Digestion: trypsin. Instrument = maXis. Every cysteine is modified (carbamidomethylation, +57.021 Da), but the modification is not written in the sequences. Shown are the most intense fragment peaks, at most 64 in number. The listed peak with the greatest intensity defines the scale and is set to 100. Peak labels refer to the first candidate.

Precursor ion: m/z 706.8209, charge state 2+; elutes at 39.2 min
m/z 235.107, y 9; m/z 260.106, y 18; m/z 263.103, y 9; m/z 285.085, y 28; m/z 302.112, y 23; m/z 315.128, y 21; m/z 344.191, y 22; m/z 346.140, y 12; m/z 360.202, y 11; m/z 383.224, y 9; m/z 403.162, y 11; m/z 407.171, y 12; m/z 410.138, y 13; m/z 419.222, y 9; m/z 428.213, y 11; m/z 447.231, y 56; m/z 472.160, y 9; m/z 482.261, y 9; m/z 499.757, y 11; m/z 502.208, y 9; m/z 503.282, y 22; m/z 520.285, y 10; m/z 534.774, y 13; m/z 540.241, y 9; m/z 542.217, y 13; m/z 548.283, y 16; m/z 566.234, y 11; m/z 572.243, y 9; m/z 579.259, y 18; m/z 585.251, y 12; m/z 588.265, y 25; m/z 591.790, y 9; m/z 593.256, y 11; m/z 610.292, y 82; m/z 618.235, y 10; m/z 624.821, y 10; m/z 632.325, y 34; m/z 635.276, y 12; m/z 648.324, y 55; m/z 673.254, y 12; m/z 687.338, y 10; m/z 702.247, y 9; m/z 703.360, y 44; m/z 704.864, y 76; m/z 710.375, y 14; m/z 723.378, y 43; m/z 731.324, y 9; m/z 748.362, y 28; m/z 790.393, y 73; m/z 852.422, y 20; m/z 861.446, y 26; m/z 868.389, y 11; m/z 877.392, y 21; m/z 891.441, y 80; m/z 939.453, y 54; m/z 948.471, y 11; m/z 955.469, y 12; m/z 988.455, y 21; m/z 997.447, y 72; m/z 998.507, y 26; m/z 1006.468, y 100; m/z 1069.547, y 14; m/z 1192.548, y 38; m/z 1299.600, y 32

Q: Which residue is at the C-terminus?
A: The residue is lysine (K).

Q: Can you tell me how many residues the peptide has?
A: Residues: 12.

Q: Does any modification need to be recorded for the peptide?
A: Negative.

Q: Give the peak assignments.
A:
mz,ion
503.28,y4
632.33,y5
703.36,y6
790.39,y7
891.44,y8
1006.47,y9
1192.55,y10
407.17,b3
988.46,y9-18
588.27,y10-17^2
315.13,AEN internal
403.16,WDT internal
428.21,AENI internal

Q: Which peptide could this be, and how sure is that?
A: GYWDTSAENIEK (firm)

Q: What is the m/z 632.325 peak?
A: The signal at m/z 632.325 is annotated y5: the last 5 residues (ENIEK), charge 1+.

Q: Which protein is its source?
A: Magnesium-chelatase subunit ChlH, chloroplastic (CHLH, Q9FNB0), residues 1353 to 1364.

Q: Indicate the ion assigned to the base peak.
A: That's y9 at m/z 1006.468, in other words the last 9 residues (DTSAENIEK), charge 1+.

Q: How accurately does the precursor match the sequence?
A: The calculated m/z equals 706.8201; accordingly, the error equals +1.2 ppm.